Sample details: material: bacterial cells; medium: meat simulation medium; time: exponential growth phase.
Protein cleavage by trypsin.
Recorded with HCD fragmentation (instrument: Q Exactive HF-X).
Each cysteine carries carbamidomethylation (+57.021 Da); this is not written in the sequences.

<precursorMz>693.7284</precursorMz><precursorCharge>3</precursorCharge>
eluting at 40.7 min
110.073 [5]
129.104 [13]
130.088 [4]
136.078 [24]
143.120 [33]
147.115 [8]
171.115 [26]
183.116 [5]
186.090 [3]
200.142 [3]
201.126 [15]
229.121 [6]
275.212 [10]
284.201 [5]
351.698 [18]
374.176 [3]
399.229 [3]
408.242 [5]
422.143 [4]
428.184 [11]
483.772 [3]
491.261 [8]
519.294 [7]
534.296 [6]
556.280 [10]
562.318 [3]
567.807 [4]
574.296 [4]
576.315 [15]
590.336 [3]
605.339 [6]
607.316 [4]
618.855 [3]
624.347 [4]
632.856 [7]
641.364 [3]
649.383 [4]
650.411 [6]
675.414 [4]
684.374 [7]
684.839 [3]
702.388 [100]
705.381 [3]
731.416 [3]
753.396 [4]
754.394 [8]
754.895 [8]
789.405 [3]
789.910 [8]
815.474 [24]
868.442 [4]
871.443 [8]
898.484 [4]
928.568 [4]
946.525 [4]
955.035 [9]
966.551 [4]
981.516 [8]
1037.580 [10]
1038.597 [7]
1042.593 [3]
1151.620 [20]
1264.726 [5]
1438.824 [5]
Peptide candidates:
- AVLDNKPVEANILPASGDKK [firm, 99%]
Mods: none
Formula: C91H155N25O30
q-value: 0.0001
Protein: Aspartate-semialdehyde dehydrogenase (asd, A0A1D2LWF2)
Precursor neutral mass: 2078.163 Da
Order taken from the database: A1-V2, N5-K6, P7-E9, S16-D18
Ions assigned:
110.073 [5] [unassigned]
129.104 [13] [y1-18]
130.088 [4] [y1-17]
136.078 [24] [unassigned]
143.120 [33] [a2]
147.115 [8] [y1]
171.115 [26] [b2]
183.116 [5] [unassigned]
186.090 [3] [int AN]
200.142 [3] [unassigned]
201.126 [15] [int LD-28]
229.121 [6] [int LD]
275.212 [10] [y2]
284.201 [5] [b3]
351.698 [18] [y7^2+]
374.176 [3] [unassigned]
399.229 [3] [b4]
408.242 [5] [y8^2+]
422.143 [4] [unassigned]
428.184 [11] [int PASGD]
483.772 [3] [b9^2+]
491.261 [8] [unassigned]
519.294 [7] [b10^2+]
534.296 [6] [y5]
556.280 [10] [int PASGDK]
562.318 [3] [unassigned]
567.807 [4] [b11-17^2+]
574.296 [4] [unassigned]
576.315 [15] [b11^2+]
590.336 [3] [unassigned]
605.339 [6] [y6]
607.316 [4] [unassigned]
618.855 [3] [unassigned]
624.347 [4] [b6-17]
632.856 [7] [b12^2+]
641.364 [3] [b6]
649.383 [4] [unassigned]
650.411 [6] [unassigned]
675.414 [4] [unassigned]
684.374 [7] [y7-18]
684.839 [3] [unassigned]
702.388 [100] [y7]
705.381 [3] [unassigned]
731.416 [3] [unassigned]
753.396 [4] [unassigned]
754.394 [8] [unassigned]
754.895 [8] [unassigned]
789.405 [3] [unassigned]
789.910 [8] [unassigned]
815.474 [24] [y8]
868.442 [4] [unassigned]
871.443 [8] [unassigned]
898.484 [4] [y17^2+]
928.568 [4] [y9]
946.525 [4] [y18-17^2+]
955.035 [9] [y18^2+]
966.551 [4] [unassigned]
981.516 [8] [unassigned]
1037.580 [10] [b10]
1038.597 [7] [unassigned]
1042.593 [3] [y10]
1151.620 [20] [b11]
1264.726 [5] [unassigned]
1438.824 [5] [y14]